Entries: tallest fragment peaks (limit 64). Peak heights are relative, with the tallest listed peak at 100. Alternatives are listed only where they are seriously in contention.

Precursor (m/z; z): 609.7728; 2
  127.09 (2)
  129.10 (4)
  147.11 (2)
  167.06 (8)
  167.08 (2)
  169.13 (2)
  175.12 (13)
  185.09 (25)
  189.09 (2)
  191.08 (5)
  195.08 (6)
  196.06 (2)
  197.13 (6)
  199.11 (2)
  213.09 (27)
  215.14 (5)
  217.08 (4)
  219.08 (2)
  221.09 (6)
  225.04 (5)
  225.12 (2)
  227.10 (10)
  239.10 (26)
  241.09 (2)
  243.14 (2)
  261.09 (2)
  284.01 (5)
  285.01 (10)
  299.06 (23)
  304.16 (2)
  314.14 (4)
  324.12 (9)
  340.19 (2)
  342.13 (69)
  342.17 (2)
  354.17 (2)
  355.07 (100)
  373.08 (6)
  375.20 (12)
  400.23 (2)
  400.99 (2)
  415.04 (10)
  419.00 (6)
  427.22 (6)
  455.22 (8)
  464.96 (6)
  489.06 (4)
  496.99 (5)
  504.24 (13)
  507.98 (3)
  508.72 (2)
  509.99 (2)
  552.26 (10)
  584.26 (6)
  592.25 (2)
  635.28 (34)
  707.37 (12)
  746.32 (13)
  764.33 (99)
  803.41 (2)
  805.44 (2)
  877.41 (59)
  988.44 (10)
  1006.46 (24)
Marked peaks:
175.12: y1
304.16: y2
375.20: y3
504.24: y4
635.28: y5
764.33: y6
877.41: y7
1006.46: y8
552.26: y9^2
213.09: b2
342.13: b3
455.22: b4
584.26: b5
746.32: y6-H2O
988.44: y8-H2O
195.08: b2-H2O
324.12: b3-H2O
185.09: a2
314.14: a3
427.22: a4
199.11: PE-CO internal
215.14: EI-CO internal
225.12: EI-H2O internal
227.10: PE internal
243.14: EI internal
261.09: EM internal
340.19: PEI internal
Peptide call: DPEIEMEAER 0.99
Mass error: +6.3 ppm; Intensity explained: 62%; Bond coverage: 9 of 9; Protein's organism: Homo sapiens; Observed mass: 1217.531 Da; Order not fixed by the main ion series: none

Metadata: The origin of the sample is Homo sapiens. MS/MS fragmentation: HCD.